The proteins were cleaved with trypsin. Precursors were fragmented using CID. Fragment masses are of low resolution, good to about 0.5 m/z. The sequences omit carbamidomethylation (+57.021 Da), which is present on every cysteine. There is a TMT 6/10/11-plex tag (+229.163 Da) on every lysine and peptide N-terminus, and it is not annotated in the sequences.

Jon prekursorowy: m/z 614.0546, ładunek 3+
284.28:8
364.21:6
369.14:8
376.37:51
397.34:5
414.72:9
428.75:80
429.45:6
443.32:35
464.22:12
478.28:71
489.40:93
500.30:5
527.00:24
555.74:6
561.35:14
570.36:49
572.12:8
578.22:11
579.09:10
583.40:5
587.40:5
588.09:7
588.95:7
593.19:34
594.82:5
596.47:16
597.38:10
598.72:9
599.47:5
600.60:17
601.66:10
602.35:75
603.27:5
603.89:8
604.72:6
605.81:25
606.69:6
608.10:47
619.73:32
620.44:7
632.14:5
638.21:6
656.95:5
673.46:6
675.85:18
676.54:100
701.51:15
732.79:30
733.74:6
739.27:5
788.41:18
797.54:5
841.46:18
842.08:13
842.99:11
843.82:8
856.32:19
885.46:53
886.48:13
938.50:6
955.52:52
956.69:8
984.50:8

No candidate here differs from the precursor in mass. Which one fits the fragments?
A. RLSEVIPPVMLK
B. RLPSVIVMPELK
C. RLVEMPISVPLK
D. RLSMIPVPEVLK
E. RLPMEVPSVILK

Answer: E

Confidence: 99%
Peak identities: y1 (376.37); y2 (489.40); y3 (602.35); y4 (701.51); y5 (788.41); y6 (885.46); y6++ (443.32); y7 (984.50); b3 (596.47); b4++ (364.21); b5 (856.32); b5++ (428.75); b6 (955.52); b6++ (478.28); b7++ (527.00); b8++ (570.36); b9++ (619.73); b10++ (676.54); b11++ (732.79); b3-H2O (578.22); b6-NH3 (938.50); b8-H2O++ (561.35); precursor-H2O+++ (608.10); y3 M+1 (603.27); y6 M+1 (886.48); b6 M+1 (956.69)